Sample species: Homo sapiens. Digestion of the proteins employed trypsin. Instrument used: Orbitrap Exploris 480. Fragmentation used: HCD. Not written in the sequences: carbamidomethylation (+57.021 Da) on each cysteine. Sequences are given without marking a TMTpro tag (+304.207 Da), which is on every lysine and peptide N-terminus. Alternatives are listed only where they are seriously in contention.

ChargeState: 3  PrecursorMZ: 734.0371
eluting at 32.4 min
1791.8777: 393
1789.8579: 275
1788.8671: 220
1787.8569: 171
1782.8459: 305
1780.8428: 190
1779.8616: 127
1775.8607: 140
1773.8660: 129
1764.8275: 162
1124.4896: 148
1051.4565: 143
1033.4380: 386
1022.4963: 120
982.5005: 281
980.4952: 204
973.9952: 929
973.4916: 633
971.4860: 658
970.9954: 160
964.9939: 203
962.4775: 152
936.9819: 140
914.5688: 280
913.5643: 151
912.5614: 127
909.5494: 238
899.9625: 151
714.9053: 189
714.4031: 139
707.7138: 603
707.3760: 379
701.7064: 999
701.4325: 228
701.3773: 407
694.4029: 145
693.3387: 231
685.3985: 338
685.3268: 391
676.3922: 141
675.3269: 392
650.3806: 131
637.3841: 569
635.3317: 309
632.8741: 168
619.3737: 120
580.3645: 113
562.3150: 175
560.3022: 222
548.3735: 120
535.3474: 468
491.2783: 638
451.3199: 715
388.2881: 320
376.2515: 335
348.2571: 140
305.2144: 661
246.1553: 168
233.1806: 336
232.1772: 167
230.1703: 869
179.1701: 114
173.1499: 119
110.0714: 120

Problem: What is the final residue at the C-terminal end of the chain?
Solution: Lysine (K)

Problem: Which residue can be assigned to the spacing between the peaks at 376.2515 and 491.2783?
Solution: For a gap of 115.0268, the match is aspartate (D), with residue mass 115.0269.

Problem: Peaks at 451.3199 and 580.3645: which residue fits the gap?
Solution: With a residue mass of 129.0426, glutamate (E) matches the gap of 129.0446.

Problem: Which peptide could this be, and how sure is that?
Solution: ADS(+79.97)DENDKGEK (0.99)

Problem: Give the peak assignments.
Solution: 451.3199 -> y1, 580.3645 -> y2, 637.3841 -> y3, 535.3474 -> y4²⁺, 714.4031 -> y7²⁺, 376.2515 -> b1, 491.2783 -> b2, 619.3737 -> y3-H2O, 560.3022 -> b3-H3PO4, 675.3269 -> b4-H3PO4, 1033.4380 -> b7-H3PO4, 348.2571 -> a1, 701.3773 -> precursor-H3PO4³⁺, 305.2144 -> tag ion, 701.7064 -> precursor-H3PO4³⁺ 13C, 714.9053 -> y7²⁺ 13C

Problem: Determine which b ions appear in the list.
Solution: b1 and b2.

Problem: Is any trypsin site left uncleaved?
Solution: 1, C-terminal to K8.

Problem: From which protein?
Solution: Pumilio homolog 1 (PUM1, Q14671), residues 245 to 255.

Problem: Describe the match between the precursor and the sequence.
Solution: The error is +0.8 ppm relative to the theoretical m/z of 734.0365.